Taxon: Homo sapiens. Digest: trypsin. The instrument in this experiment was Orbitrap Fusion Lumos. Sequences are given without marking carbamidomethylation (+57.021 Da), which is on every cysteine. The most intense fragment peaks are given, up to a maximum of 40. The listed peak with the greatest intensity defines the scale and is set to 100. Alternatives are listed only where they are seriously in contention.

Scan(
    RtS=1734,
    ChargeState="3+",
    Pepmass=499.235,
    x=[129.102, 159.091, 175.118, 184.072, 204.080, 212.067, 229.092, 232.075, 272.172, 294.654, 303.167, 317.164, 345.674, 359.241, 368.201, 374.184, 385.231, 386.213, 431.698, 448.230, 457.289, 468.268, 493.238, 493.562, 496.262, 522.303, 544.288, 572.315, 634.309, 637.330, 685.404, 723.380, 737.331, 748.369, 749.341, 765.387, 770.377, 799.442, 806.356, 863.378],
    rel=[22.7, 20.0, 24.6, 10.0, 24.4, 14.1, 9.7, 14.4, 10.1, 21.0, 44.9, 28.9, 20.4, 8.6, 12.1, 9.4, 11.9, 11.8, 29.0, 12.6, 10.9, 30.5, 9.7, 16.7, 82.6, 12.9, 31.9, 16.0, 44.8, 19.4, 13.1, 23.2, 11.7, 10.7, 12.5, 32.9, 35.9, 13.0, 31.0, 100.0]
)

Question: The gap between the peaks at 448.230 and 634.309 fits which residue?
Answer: Measured gap 186.079 versus residue mass 186.079: a match to tryptophan (W).

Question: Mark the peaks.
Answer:
y7	863.38
b5	496.26
y4	634.31
y6	806.36
a5	468.27
b9++	431.70
b6++	317.16
y1	175.12
b7++	345.67
Imm-W	159.09
precursor-NH3+++	493.56
y3	448.23
y5	749.34
b4	368.20
b8++	374.18

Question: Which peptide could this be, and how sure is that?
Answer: RPGGQHGGDWSWR (secure)

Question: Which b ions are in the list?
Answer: b4, b5, b6, b7, b8 and b9.

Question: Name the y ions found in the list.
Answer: y1, y3, y4, y5, y6 and y7.

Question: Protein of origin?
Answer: Mannosyl-oligosaccharide glucosidase (MOGS, Q13724), residues 175 to 187.

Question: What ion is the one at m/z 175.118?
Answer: That peak, m/z 175.118, is y1: the last residue (R), charge 1+.